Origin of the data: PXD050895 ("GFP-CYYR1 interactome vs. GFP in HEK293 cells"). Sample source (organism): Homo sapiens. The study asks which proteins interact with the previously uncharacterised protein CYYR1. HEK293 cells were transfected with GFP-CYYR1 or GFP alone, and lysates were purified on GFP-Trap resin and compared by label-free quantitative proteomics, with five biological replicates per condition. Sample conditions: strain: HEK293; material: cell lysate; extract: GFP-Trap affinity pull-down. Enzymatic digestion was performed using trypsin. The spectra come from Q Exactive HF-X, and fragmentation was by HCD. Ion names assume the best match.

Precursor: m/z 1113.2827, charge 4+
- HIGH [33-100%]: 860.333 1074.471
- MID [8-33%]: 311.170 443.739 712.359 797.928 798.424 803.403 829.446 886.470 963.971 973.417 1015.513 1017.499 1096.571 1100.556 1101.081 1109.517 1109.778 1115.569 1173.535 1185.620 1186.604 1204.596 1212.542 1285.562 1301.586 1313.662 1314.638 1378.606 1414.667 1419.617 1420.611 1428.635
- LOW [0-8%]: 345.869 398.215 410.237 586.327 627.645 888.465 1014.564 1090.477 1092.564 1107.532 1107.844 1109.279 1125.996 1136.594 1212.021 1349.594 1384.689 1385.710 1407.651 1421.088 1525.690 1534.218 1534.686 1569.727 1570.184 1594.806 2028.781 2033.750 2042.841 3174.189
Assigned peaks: 410.237 -> int PLAQ, 443.739 -> y8²⁺, 797.928 -> y15²⁺, 798.424 -> y15²⁺ iso1, 803.403 -> y23³⁺, 829.446 -> y7, 886.470 -> y8, 1015.513 -> y9, 1090.477 -> b18²⁺, 1096.571 -> y10-H2O, 1100.556 -> y21²⁺, 1125.996 -> b19²⁺, 1185.620 -> y11, 1204.596 -> y23²⁺, 1212.021 -> b21²⁺, 1285.562 -> b22²⁺, 1313.662 -> y12, 1349.594 -> b23²⁺, 1384.689 -> y13, 1419.617 -> b25-H2O²⁺, 1428.635 -> b25²⁺, 2042.841 -> b17
Proposed peptides: {"EMQENDASMRDVVFNYLHATAFQGTPLAQAVEGPSENVRK": 0.90}
Modified residues: none
Formula: C191H297N55O64S2
Mass error: -2.3 ppm
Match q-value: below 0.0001
Source protein: Cytochrome b-c1 complex subunit 1, mitochondrial (UQCRC1, P31930)
Position in protein: 171-210
Taxon: Homo sapiens
Measured neutral mass: 4449.102 Da
Order not shown by the fragments: E1-L17, T20-A21, G24-T25, P26-L27, A30-V31, P34-K40